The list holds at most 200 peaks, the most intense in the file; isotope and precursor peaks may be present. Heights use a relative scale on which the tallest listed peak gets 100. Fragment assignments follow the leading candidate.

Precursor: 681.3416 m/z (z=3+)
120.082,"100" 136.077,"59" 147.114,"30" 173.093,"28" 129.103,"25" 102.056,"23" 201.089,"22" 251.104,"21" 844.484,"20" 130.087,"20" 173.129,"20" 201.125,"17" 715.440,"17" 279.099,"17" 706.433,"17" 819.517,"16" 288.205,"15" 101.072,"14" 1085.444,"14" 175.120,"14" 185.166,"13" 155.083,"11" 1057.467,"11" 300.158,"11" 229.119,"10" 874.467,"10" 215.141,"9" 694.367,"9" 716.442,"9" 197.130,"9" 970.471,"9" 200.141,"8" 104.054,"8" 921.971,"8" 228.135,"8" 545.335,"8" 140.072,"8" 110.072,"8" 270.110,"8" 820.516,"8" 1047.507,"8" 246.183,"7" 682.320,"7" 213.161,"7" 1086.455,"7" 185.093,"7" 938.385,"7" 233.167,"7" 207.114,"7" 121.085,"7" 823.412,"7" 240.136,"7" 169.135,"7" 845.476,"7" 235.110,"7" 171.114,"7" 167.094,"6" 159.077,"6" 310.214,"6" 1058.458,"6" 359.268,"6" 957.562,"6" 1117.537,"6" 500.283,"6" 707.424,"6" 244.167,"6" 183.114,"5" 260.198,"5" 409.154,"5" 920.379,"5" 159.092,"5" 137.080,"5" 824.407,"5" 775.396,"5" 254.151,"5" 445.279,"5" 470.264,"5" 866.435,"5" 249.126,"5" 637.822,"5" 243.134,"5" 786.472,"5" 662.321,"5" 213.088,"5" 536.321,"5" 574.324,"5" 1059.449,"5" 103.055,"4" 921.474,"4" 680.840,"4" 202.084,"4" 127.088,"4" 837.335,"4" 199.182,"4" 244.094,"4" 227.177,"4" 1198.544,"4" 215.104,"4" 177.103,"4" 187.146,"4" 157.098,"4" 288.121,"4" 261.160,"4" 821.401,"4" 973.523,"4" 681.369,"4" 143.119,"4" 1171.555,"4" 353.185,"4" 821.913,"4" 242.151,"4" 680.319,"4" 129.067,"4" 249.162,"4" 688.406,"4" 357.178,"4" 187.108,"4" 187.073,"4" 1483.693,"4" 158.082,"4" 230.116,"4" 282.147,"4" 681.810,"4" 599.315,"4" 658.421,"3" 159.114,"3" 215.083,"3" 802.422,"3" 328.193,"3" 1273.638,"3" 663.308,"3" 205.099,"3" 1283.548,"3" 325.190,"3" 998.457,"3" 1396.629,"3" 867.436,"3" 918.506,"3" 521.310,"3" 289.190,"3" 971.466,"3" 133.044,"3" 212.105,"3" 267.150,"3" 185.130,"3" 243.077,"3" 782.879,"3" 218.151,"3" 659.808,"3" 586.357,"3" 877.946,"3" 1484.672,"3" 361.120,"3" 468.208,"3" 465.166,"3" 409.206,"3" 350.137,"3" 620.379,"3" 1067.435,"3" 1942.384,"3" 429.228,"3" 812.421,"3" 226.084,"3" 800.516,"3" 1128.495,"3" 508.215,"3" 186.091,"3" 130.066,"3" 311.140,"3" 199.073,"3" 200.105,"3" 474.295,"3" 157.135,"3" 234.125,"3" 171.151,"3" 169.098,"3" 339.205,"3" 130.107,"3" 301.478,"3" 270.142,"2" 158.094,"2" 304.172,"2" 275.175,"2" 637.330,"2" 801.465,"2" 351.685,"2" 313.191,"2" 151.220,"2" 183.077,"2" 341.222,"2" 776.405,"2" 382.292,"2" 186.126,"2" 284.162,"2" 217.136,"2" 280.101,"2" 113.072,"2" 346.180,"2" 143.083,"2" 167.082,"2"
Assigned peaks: 147.114 y1, 246.183 y2, 359.268 y3, 474.295 y4, 545.335 y5, 658.421 y6, 715.440 y7, 844.484 y8, 957.562 y9, 877.946 y16++, 921.474 y17++, 201.089 b2, 288.121 b3, 837.335 b8, 938.385 b9, 1198.544 b11, 129.103 y1-H2O, 130.087 y1-NH3, 183.077 b2-H2O, 270.110 b3-H2O, 920.379 b9-H2O, 173.093 a2, 242.151 int. GLA, 282.147 int. IEG-H2O, 300.158 int. IEG, 357.178 int. GLAD, 102.056 immonium E, 120.082 immonium F, 121.085 immonium F iso1, 130.107 y1-H2O iso1, 716.442 y7 iso1, 921.971 y17++ iso1
Shortlist:
1. AESLNGNETFIEGLADLVK and a sodium ion in place of a proton (+21.982 Da), position not fixed by the fragments: probable
Protein match: Ferrochelatase (HEM15, Q59U72); Position in protein: 328-346; Taxon: Candida albicans

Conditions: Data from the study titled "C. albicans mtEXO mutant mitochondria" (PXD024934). The sample analysed here came from Candida albicans. Sample conditions: material: isolated mitochondria; extract: FASP trypsin digest. Digestion was done with trypsin. For these measurements the instrument was LTQ Orbitrap Elite and fragmentation was done by HCD.